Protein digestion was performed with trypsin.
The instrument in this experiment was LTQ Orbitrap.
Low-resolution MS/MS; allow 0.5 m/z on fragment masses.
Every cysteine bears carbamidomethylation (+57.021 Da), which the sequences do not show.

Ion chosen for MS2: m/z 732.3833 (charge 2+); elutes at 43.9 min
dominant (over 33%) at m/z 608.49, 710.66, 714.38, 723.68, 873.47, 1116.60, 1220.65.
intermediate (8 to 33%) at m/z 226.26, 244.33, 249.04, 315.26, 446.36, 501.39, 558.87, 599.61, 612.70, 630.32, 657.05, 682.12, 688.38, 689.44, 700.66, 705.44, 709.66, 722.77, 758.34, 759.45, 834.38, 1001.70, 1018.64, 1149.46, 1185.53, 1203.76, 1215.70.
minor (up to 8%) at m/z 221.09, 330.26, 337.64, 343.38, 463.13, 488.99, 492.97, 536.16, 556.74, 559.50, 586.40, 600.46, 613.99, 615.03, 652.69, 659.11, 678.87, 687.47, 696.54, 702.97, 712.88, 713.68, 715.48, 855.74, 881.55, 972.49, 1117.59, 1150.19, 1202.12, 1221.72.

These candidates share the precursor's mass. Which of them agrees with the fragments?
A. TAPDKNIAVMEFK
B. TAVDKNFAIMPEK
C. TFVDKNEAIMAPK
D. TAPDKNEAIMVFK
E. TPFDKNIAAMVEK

Answer: C
Matching the b and y ions to the spectrum gives 2 for A, 4 for B, 22 for C, 3 for D and 4 for E.

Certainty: 99%
Labelled peaks:
ion	m/z
a2	221.09
y2-H2O	226.26
y2	244.33
b2	249.04
y3	315.26
b3-H2O	330.26
y4	446.36
b4	463.13
y9^2	501.39
y10^2	558.87
y5	559.50
y11-H2O^2	599.61
y11^2	608.49
y6	630.32
y12^2	682.12
b6-H2O	687.47
b6-NH3	688.38
b6	705.44
p-H2O^2	723.68
b7	834.38
y8	873.47
y9	1001.70
b9	1018.64
y10	1116.60
y10 13C	1117.59
b10	1149.46
b11-NH3	1203.76
y11	1215.70
b11	1220.65
b11 13C	1221.72